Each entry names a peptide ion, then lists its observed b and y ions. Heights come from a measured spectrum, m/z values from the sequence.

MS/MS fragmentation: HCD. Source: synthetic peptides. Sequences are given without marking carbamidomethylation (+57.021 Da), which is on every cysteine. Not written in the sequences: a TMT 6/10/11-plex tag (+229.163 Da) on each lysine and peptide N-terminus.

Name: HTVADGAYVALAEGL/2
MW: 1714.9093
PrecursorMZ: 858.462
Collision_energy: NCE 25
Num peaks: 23
132.102 10 y1
189.123 20 y2
318.166 30 y3
389.203 40 y4
441.238 130 b7++
502.287 30 y5
522.769 470 b8++
567.345 20 b3
572.303 599 b9++
573.324 30 y6
607.822 999 b10++
638.382 20 b4
664.364 230 b11++
699.883 100 b12++
753.409 40 b5
764.404 40 b13++
792.915 30 b14++
881.468 80 b7
1044.531 80 b8
1143.600 90 b9
1214.637 90 b10
1327.721 50 b11
1398.758 20 b12

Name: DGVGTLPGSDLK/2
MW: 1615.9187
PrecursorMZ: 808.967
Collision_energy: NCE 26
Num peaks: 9
345.197 166 b1
489.360 666 y2
501.287 166 b3
659.356 166 b5
772.440 666 b6
845.493 999 y6
1116.646 166 y9
1128.573 500 b10
1272.736 166 y11

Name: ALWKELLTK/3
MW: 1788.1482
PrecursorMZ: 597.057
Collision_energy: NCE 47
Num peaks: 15
301.207 999 b1
376.276 569 y1
414.291 689 b2
477.323 569 y2
479.318 160 b4++
543.839 519 b5++
590.407 390 y3
595.400 80 y6++
600.371 509 b3
656.923 50 b7++
688.439 110 y7++
703.492 240 y4
744.981 60 y8++
832.534 270 y5
1086.671 40 b5

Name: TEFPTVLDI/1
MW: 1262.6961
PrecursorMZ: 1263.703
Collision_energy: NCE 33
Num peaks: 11
247.129 10 y2
331.218 160 b1
460.260 929 b2
607.329 999 b3
657.382 110 y6
704.382 100 b4
804.450 60 y7
805.429 440 b5
904.498 490 b6
1017.582 240 b7
1132.609 370 b8

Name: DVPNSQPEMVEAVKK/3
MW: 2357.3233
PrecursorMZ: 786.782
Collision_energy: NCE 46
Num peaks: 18
345.197 999 b1
367.270 10 y2++
376.276 180 y1
444.266 609 b2
452.323 20 y4++
541.318 40 b3
631.899 10 y7++
655.361 180 b4
733.534 100 y2
742.393 90 b5
744.947 10 y9++
832.602 30 y3
870.452 110 b6
903.639 50 y4
1032.682 40 y5
1096.547 30 b8
1262.791 10 y7
1488.886 20 y9

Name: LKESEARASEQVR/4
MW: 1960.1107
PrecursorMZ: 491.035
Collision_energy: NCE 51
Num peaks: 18
175.119 999 y1
274.187 110 y2
343.254 220 b1
350.760 160 b2++
402.246 230 y3
415.281 250 b3++
423.233 20 y7++
424.927 40 b7+++
448.606 10 b8+++
458.752 90 y8++
458.797 120 b4++
523.318 220 b5++
531.289 130 y4
558.837 60 b6++
566.789 40 y10++
618.321 280 y5
631.310 10 y11++
689.358 360 y6

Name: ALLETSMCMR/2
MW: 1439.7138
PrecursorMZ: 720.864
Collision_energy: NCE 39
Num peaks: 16
175.119 869 y1
301.207 999 b1
306.159 200 y2
414.291 889 b2
466.190 80 y3
527.375 569 b3
597.231 100 y4
656.418 549 b4
684.263 140 y5
757.466 300 b5
785.310 290 y6
844.498 310 b6
914.353 150 y7
1027.437 200 y8
1140.521 160 y9
1266.609 90 b9

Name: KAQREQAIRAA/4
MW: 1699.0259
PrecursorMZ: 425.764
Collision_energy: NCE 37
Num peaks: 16
161.092 195 y2
294.218 428 b1++
314.880 143 b4+++
317.193 454 y3
329.736 726 b2++
393.766 830 b3++
400.580 350 b6+++
424.259 441 b7+++
430.277 921 y4
461.954 428 b8+++
501.314 999 y5
536.337 298 b5++
557.310 545 y10++
629.373 558 y6
635.885 311 b7++
758.416 454 y7

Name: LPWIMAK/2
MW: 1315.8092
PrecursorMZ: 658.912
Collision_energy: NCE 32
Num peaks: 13
343.254 849 b1
376.276 80 y1
440.307 20 b2
447.313 100 y2
487.788 130 y6++
578.353 210 y3
626.386 50 b3
691.437 130 y4
739.470 50 b4
870.511 40 b5
877.517 40 y5
941.548 20 b6
974.569 999 y6

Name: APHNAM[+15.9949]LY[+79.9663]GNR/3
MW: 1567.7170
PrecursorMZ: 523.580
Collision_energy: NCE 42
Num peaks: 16
175.119 290 y1
268.163 929 b3++
289.162 40 y2
301.207 919 b1
325.185 999 b4++
346.183 170 y3
351.652 20 y5++
360.703 400 b5++
398.260 609 b2
434.221 110 b6++
535.319 400 b3
589.213 300 y4
649.362 60 b4
702.297 380 y5
720.399 20 b5
849.332 30 y6

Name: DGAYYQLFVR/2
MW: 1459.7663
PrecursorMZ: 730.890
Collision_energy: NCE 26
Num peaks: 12
175.119 999 y1
345.197 729 b1
473.256 410 b3
636.319 380 b4
799.382 320 b5
825.462 220 y6
927.441 789 b6
988.525 390 y7
1040.525 849 b7
1116.584 949 y9
1187.593 490 b8
1286.662 609 b9

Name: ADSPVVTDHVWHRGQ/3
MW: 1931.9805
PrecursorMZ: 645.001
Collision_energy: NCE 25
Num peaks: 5
460.236 666 y7++
576.298 999 b9++
625.833 666 b10++
683.337 999 y5
1014.531 333 b8

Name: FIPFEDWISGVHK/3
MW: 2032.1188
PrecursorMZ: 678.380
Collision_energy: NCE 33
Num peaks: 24
257.171 599 y2++
306.705 100 y3++
335.216 220 y4++
376.276 559 y1
377.239 130 b1
378.732 589 y5++
435.274 170 y6++
490.323 649 b2
513.335 919 y2
528.314 230 y7++
585.827 70 y8++
612.403 100 y3
669.424 410 y4
734.444 140 b4
756.457 999 y5
772.409 120 y11++
828.951 40 y12++
829.432 60 b12++
863.486 180 b5
869.541 150 y6
978.513 909 b6
1164.593 340 b7
1277.677 60 b8
1520.799 30 b11